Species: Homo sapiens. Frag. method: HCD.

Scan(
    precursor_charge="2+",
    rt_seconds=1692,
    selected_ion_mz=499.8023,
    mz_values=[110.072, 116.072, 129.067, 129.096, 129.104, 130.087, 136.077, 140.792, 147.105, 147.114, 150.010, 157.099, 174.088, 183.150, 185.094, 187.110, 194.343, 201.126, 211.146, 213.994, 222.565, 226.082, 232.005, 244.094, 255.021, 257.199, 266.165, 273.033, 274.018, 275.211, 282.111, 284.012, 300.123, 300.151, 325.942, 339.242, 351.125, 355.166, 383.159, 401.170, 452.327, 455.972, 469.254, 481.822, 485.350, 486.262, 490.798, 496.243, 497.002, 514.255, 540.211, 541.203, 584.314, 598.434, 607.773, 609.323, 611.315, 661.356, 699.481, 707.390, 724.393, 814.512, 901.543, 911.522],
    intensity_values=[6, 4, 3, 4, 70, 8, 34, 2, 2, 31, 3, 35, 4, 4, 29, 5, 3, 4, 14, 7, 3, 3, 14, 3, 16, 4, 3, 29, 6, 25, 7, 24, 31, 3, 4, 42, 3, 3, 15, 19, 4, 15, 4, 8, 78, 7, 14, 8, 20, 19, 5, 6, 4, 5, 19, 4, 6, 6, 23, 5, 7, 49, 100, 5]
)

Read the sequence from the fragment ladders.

The precursor at m/z 499.8023 with charge 2+ has a neutral mass of 997.590 Da.

The y series goes from the C-terminus, and its starting value is water plus a proton (19.018):
y1 147.114: +128.096 = K
y2 275.211: +128.097 = K
y4 485.350: +210.139 = a gap that could be L/I + P
y5 598.434: +113.084 = L/I
y6 699.481: +101.047 = T
y7 814.512: +115.031 = D
y8 901.543: +87.031 = S
From: last y ion; to: whole peptide (MH+); difference: 97.05 = P

b ladder from the N-terminus, baseline proton = 1.007:
b2 185.094: +184.087 = a gap that could be P + S
b3 300.123: +115.029 = D
b4 401.170: +101.047 = T
b5 514.255: +113.085 = L/I
b6 611.315: +97.060 = P
b7 724.393: +113.078 = L/I
Subtract the last b ion from the whole peptide (MH+, less water): 256.19 = maybe K + K

Calculated mass 997.581 Da; matched peptide PSDTLPLKK. Caveat: nothing in these steps tells L from I.

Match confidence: firm, 99%
Fragment ions: 129.104 is y1-H2O, 130.087 is y1-NH3, 147.114 is y1, 157.099 is a2, 183.150 is int. LP-CO, 185.094 is b2, 211.146 is int. LP, 257.199 is y2-H2O, 275.211 is y2, 282.111 is b3-H2O, 300.123 is b3, 339.242 is int. PLK, 383.159 is b4-H2O, 401.170 is b4, 452.327 is int. LPLK, 485.350 is y4, 486.262 is a5, 490.798 is p-H2O²⁺, 496.243 is b5-H2O, 514.255 is b5, 598.434 is y5, 611.315 is b6, 699.481 is y6, 724.393 is b7, 814.512 is y7, 901.543 is y8